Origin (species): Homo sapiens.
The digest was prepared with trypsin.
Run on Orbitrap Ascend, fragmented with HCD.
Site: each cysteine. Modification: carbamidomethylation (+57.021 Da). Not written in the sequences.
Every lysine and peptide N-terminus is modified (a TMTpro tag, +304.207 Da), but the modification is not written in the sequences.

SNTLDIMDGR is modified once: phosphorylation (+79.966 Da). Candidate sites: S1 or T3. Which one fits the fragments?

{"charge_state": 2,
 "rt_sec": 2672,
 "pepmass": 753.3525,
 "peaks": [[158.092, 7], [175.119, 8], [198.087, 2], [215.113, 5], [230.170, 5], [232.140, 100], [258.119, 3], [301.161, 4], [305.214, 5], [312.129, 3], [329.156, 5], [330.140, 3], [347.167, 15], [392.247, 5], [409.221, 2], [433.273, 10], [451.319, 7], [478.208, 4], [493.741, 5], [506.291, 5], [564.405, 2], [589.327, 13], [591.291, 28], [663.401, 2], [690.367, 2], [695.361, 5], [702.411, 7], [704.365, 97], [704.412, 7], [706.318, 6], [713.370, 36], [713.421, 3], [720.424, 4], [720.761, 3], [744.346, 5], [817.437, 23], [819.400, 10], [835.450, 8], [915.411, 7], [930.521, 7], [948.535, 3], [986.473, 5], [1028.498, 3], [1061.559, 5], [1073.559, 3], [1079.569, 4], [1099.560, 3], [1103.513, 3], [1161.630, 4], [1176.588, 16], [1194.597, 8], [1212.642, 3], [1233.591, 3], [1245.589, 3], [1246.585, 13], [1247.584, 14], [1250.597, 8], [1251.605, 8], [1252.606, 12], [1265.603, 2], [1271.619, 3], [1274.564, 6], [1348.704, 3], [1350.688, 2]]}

The site of modification is T3; the peptide is SNT(ph)LDIMDGR. Agreement with b(1) at 392.247 and b(2) at 506.291 is found for T3 but not for S1.

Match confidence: 99%
Fragment assignments:
158.092,y(1)-NH3
175.119,y(1)
215.113,y(2)-NH3
232.140,y(2)
305.214,whole tag
329.156,y(3)-H2O
330.140,y(3)-NH3
347.167,y(3)
392.247,b(1)
478.208,y(4)
506.291,b(2)
589.327,b(3)-H3PO4
591.291,y(5)
702.411,b(4)-H3PO4
704.365,parent-H3PO4 2+
706.318,y(6)
744.346,parent-H2O 2+
817.437,b(5)-H3PO4
819.400,y(7)
915.411,b(5)
930.521,b(6)-H3PO4
1028.498,b(6)
1061.559,b(7)-H3PO4
1176.588,b(8)-H3PO4
1274.564,b(8)